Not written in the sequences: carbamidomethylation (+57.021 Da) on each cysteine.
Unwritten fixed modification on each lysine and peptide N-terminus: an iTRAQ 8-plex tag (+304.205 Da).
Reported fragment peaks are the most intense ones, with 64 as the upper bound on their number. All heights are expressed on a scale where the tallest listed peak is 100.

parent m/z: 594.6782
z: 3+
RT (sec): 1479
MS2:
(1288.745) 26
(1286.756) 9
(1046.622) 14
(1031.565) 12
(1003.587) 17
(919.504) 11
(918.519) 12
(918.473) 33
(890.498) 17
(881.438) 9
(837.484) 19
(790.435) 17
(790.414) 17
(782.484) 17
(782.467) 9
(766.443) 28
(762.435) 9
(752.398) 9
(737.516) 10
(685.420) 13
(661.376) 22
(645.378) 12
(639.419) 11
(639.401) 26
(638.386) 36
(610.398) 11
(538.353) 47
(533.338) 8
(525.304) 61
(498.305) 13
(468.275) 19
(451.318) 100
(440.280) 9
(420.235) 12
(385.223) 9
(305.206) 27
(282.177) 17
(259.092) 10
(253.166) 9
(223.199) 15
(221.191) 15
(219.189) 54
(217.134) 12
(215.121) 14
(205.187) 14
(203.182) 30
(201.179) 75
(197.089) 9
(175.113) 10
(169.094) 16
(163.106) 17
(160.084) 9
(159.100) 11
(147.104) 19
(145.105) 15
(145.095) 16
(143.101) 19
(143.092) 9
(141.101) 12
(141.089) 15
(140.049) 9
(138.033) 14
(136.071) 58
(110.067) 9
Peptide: YGIQAYPFSK
Match probability: 0.99
Lower-ranked matches: none close
Chemical formula: C71[13C]14H128N18[15N]2O21; Precursor error: +8.7 ppm; Intensity explained: 28%; Bond coverage: 9 of 9; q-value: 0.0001; Neutral mass: 1781.013 Da
Peak annotations: a1 440.280, y1 451.318, b1 468.275, b2 525.304, y2 538.353, a3 610.398, b3 638.386, y3 685.420, b4 766.443, y4 782.467, b5 837.484

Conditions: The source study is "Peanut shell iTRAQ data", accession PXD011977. Sample source (organism): Arachis hypogaea. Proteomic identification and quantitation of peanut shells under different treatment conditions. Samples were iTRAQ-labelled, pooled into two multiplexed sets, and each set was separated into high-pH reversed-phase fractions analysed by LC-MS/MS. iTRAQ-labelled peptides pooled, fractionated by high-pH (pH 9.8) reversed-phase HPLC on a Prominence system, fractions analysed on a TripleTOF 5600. The proteins underwent trypsin digestion. Mass spectrometer used: TripleTOF 5600.